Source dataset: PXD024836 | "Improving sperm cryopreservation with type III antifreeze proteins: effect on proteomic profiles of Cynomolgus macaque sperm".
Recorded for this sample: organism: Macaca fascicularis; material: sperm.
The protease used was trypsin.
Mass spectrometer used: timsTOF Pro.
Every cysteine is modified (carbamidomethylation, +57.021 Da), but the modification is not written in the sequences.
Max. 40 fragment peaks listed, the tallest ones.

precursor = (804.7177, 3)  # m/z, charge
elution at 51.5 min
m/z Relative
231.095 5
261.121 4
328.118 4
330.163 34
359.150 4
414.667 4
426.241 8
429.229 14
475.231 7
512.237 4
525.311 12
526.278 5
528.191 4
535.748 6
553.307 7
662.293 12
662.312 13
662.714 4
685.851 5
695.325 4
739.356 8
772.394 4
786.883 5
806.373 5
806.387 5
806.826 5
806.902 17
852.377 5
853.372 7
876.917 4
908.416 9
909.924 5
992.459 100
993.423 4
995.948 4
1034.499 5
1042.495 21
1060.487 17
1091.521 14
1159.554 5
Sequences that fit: {"TEVVPALDDLNSHVTCSVYHR": "90%"}
Mods: only the fixed ones
Molecular formula: C103H162N30O35S
Monoisotopic mass: 2411.1540 Da
Mass error: -9.4 ppm
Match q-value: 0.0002
Termini: one end was not made by the enzyme
Assigned peaks: y3+ at 475.231, y15++ at 908.416, y17++ at 992.459, y19++ at 1091.521, b2+ at 231.095, b3+ at 330.163, b4+ at 429.229, b5+ at 526.278